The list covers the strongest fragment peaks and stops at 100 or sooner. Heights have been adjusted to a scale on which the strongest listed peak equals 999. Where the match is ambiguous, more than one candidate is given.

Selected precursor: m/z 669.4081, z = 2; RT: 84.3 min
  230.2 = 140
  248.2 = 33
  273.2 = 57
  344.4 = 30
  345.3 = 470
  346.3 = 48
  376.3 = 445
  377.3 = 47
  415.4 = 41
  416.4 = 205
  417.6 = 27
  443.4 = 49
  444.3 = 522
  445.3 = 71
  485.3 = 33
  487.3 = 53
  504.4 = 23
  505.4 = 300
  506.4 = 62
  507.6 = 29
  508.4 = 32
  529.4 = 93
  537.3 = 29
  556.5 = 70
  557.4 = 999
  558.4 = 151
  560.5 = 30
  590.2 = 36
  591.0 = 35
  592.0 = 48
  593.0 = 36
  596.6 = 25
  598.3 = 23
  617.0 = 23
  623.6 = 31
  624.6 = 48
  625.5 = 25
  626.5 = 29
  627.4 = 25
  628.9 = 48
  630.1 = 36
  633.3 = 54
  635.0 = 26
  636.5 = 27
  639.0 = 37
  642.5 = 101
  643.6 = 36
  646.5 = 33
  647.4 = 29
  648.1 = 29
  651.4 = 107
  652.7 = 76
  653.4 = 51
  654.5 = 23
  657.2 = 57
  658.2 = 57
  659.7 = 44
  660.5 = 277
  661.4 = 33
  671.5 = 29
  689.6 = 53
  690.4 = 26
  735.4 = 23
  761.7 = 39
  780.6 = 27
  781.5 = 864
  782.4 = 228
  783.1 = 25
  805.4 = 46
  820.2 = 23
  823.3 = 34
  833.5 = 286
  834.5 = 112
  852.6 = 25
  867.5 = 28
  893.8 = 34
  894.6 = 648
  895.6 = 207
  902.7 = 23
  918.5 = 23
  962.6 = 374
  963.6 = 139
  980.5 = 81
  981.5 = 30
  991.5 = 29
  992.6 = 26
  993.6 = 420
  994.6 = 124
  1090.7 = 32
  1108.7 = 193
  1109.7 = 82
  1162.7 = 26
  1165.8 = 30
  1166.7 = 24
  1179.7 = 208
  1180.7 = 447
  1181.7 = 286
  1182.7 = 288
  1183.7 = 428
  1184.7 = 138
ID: [TMT6plex]-TILEFEK[TMT6plex], 98%
PTMs: a TMT 6/10/11-plex tag on the N-terminus and a TMT 6/10/11-plex tag on K7
Elemental formula: C57[13C]8H106N10[15N]2O17
Monoisotopic mass: 1336.8008 Da
Cleavages seen: 4 of 6
Precursor neutral mass: 1336.802 Da
Residues the ladder does not order: T1-I2, E4-F5
Assigned peaks: b(3) at 557.4; y(4) at 781.5; y(5) at 894.6; b(2) at 444.3; y(1) at 376.3; b(6) at 962.6; y(2) at 505.4; b(5) at 833.5; precursor-H2O++ at 660.5; y(4) 13C at 782.4; y(5) 13C at 895.6; a(2) at 416.4; b(3) 13C at 558.4; b(6) 13C at 963.6; b(5) 13C at 834.5; a(3) at 529.4; b(2) 13C at 445.3; y(2) 13C at 506.4; y(2)-H2O at 487.3; y(1) 13C at 377.3

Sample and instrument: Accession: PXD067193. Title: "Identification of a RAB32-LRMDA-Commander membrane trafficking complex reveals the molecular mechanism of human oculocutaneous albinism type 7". The specimen is from Homo sapiens. Sample details: material: GFP-trap pulldown from cultured cells; treatment: GFP-trap pull-down; method: TMT 10plex, high-pH fractionated, SPS-MS3, Proteome Discoverer result file. The digest was prepared with trypsin. MS/MS fragmentation: CID. The fragment scans are low resolution (about ±0.5 m/z).